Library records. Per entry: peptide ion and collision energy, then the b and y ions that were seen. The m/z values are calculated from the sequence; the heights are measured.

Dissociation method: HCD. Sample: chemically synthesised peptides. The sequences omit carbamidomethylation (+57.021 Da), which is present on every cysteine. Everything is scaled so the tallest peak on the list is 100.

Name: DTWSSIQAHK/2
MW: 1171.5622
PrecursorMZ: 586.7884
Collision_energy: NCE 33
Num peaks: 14
147.113 8 y1
217.082 13 b2
284.172 30 y2
355.209 19 y3
385.711 2 y7(2+)
403.161 4 b3
478.751 11 y8(2+)
483.267 15 y4
490.193 3 b4
529.275 1 y9(2+)
596.352 16 y5
683.383 44 y6
770.416 100 y7
956.495 31 y8

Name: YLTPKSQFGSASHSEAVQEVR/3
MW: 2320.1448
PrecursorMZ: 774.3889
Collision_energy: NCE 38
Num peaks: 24
175.119 47 y1
274.187 57 y2
277.155 65 b2
378.202 12 b3
403.230 6 y3
527.767 14 y9(2+)
531.289 23 y4
571.283 9 y10(2+)
630.357 17 y5
650.318 7 y12(2+)
678.829 10 y13(2+)
701.394 45 y6
752.363 14 y14(2+)
830.437 40 y7
859.908 18 y16(2+)
917.469 100 y8
923.956 12 y17(2+)
972.482 20 y18(2+)
1054.528 35 y9
1141.560 25 y10
1212.597 11 y11
1299.629 9 y12
1356.650 28 y13
1503.719 18 y14

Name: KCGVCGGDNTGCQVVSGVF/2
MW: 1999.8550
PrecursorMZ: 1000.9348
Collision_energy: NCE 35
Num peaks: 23
166.086 42 y1
265.155 28 y2
289.133 32 b2
346.154 7 b3
409.208 10 y4
445.223 59 b4
508.277 8 y5
525.211 27 b10(2+)
553.721 23 b11(2+)
633.737 42 b12(2+)
662.275 20 b6
697.766 100 b13(2+)
719.296 14 b7
747.300 68 b14(2+)
796.834 10 b15(2+)
834.323 46 b8
868.861 6 b17(2+)
948.366 38 b9
1049.414 52 b10
1106.435 50 b11
1266.466 31 b12
1394.525 24 b13
1493.593 16 b14

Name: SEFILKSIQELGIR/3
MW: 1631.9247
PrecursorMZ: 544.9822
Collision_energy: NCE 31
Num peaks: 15
175.119 23 y1
217.082 61 b2
345.224 25 y3
364.150 27 b3
458.309 8 y4
522.314 44 y9(2+)
578.856 63 y10(2+)
587.351 11 y5
635.398 30 y11(2+)
708.932 100 y12(2+)
715.410 25 y6
805.445 7 b7
828.494 8 y7
915.526 41 y8
1156.705 12 y10

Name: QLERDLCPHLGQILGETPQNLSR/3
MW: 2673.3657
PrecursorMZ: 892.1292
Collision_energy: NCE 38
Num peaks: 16
175.119 74 y1
242.150 10 b2
458.221 10 b7(2+)
575.277 43 b9(2+)
642.321 16 b5
660.330 16 b11(2+)
714.389 25 y6
724.359 27 b12(2+)
755.405 13 b6
815.437 12 y7
915.435 52 b7
1001.501 46 y9
1114.585 39 y10
1227.669 11 y11
1262.631 100 b10
1412.749 23 y13

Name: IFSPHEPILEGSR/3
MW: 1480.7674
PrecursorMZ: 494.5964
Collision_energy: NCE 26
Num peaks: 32
175.119 3 y1
224.611 1 y4(2+)
261.160 30 b2
262.151 1 y2
281.153 6 y5(2+)
291.655 1 b5(2+)
319.172 20 y3
337.695 1 y6(2+)
348.192 4 b3
356.177 4 b6(2+)
386.222 17 y7(2+)
404.703 2 b7(2+)
448.215 32 y4
450.743 1 y8(2+)
461.245 3 b8(2+)
517.787 1 b9(2+)
519.272 100 y9(2+)
561.299 38 y5
567.799 60 y10(2+)
582.303 3 b5
582.308 3 b10(2+)
611.315 94 y11(2+)
674.383 3 y6
684.849 93 y12(2+)
711.346 5 b6
771.436 59 y7
808.399 4 b7
900.479 15 y8
921.483 11 b8
1034.567 1 b9
1037.537 6 y9
1134.590 1 y10